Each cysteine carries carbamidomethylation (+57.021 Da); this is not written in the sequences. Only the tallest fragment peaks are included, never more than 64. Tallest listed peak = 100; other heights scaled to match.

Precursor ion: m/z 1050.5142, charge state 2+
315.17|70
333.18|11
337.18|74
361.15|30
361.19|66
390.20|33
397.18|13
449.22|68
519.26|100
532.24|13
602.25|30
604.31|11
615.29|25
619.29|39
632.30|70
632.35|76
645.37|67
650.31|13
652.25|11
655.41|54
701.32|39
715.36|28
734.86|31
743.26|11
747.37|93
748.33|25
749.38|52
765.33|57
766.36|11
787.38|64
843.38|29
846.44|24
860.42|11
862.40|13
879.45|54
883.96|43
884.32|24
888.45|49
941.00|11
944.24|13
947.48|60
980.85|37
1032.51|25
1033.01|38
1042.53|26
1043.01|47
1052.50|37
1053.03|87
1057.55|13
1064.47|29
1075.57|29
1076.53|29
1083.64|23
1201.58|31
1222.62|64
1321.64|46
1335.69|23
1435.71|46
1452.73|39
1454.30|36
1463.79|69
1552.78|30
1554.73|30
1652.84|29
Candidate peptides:
* YGINTTDIFQTVDLWEGK, 99%
Molecular formula: C96H142N22O31
Matched intensity: 29%
Cleavages seen: 10 of 17
Neutral mass: 2099.014 Da
Order taken from the database: Y1-N4, F9-Q10, E16-K18
Interpreted peaks: 315.17 is y3-H2O, 333.18 is y3, 519.26 is y4, 532.24 is b5-NH3, 632.30 is b6-H2O, 632.35 is y5, 650.31 is b6, 747.37 is y6, 765.33 is b7, 846.44 is y7, 860.42 is b8-H2O, 947.48 is y8, 1222.62 is y10, 1335.69 is y11, 1652.84 is y14

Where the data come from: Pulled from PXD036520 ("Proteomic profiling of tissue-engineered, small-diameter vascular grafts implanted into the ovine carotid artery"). Biological source: Ovis aries. Proteomic profiling of biodegradable small-diameter tissue-engineered vascular grafts explanted from the sheep carotid artery after long-term implantation, to find molecular signatures of graft remodelling or failure. Grafts are compared with intact contralateral carotid arteries from the same animals. Digestion: trypsin. The instrument used was timsTOF Pro.